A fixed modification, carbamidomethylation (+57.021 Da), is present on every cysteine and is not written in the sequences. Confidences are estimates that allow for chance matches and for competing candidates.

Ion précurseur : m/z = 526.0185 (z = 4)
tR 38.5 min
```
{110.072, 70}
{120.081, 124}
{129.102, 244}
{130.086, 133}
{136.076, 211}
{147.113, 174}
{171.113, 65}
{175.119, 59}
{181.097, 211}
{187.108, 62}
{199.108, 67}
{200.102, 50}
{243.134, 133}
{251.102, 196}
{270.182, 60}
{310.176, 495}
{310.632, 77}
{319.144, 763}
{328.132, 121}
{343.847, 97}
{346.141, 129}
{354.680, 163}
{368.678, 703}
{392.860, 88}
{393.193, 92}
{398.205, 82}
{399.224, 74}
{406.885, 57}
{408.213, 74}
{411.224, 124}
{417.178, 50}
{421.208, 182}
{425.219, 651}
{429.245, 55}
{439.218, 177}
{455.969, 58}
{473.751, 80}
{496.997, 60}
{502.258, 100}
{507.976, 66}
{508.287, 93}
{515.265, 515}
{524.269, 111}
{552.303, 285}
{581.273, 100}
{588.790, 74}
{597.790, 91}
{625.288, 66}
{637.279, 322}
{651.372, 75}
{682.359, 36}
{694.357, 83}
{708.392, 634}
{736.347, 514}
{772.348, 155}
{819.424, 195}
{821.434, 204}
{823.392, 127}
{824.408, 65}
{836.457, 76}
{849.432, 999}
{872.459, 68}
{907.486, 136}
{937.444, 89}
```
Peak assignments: y1 +K 147.113, y2 +Y 310.176, y3 +E 439.218, y4 +I 552.303, y5 +V 651.372, y6 +G 708.392, y7 +Q 836.457, y8 +A 907.486, b3 +NRH 408.213, b5 +ND 637.279, b5 2+ 319.144, b6 +V 736.347, b6 2+ 368.678, b7 +I 849.432, b7 2+ 425.219, b8 2+ +P 473.751, b9 2+ +T 524.269, b10 2+ +M[Oxidation] 597.790, y1-H2O 129.102, y1-NH3 130.086, y3-H2O 421.208, y7-NH3 819.424, b5-NH3 2+ 310.632, b9-H2O 2+ 515.265, a7 821.434, internal-PT-CO 171.113, internal-PT-H2O 181.097, internal-PT 199.108, internal-AQ 200.102, internal-IE 243.134, internal-GVI 270.182, internal-PTM[Oxidation]-H2O 328.132, internal-PTM[Oxidation] 346.141, internal-GVIE 399.224, internal-PTM[Oxidation]A 417.178, imm H 110.072, imm Y 136.076
Proposed sequence: NRHNDVIPTM[Oxidation]AQGVIEYK (99%)
Modifications: oxidation on M10; Monoisotopic mass: 2100.0422 Da; Precursor error: +1.3 ppm; Protein: [Pyruvate dehydrogenase (acetyl-transferring)] kinase isozyme 1, mitochondrial (PDK1, Q15118); Location: 147-164; Protein's organism: Homo sapiens; Precursor neutral mass: 2100.045 Da; Order taken from the database: N1-H3, N4-D5

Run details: The specimen is from Homo sapiens. The digestion used trypsin. The technique used to fragment the peptides was HCD.